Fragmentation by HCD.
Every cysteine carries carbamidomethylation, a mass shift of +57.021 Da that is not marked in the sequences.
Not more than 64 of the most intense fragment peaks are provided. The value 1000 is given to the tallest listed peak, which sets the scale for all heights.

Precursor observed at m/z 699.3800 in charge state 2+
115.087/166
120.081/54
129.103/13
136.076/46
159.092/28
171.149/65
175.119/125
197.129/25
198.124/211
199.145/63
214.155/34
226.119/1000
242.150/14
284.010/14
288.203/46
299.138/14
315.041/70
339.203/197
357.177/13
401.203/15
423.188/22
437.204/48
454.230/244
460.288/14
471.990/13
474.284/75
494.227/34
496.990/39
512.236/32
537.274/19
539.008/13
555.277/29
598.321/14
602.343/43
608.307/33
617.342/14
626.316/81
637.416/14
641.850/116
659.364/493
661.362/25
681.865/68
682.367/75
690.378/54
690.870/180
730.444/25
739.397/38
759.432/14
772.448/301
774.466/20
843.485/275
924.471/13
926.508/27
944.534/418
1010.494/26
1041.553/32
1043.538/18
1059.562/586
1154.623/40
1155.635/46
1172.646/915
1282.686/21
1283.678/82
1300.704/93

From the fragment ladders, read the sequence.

The precursor's neutral mass is 1396.745 Da, given m/z 699.3800 and charge 2+.

y ions, from the C-terminus, starting at water plus a proton (19.018):
y1 175.119: +156.101 = R
y2 288.203: +113.084 = L/I
y3 474.284: +186.081 = W
y4 602.343: +128.059 = Q
y5 659.364: +57.021 = G
y6 772.448: +113.084 = L/I
y7 843.485: +71.037 = A
y8 944.534: +101.049 = T
y9 1059.562: +115.028 = D
y10 1172.646: +113.084 = L/I
y11 1300.704: +128.058 = Q
Going from the last y ion to the whole peptide (MH+): 97.05 = P

b ladder as read from the N-terminus, with a proton (1.007) as the base:
b2 226.119: +225.112 = possibly P + Q (order not shown)
b3 339.203: +113.084 = L/I
b4 454.230: +115.027 = D
b5 555.277: +101.047 = T
b6 626.316: +71.039 = A
b7 739.397: +113.081 = L/I

matched_peptide = PQLDTAIGQWLR; calculated_mass = 1396.746 Da. The steps do not tell L from I, so the letters chosen there are not shown by the ladders.

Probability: 0.99
Peak annotations:
mz,ion
175.119,y1
288.203,y2
474.284,y3
602.343,y4
659.364,y5
772.448,y6
843.485,y7
944.534,y8
1059.562,y9
1172.646,y10
1300.704,y11
226.119,b2
339.203,b3
454.230,b4
555.277,b5
626.316,b6
739.397,b7
1041.553,y9-H2O
1282.686,y11-H2O
1283.678,y11-NH3
641.850,y11-H2O++
437.204,b4-NH3
608.307,b6-H2O
198.124,a2
598.321,a6
690.378,precursor-H2O++
690.870,precursor-NH3++
214.155,QL-CO internal
242.150,QL internal
357.177,QLD internal
401.203,LDTA internal
159.092,W immonium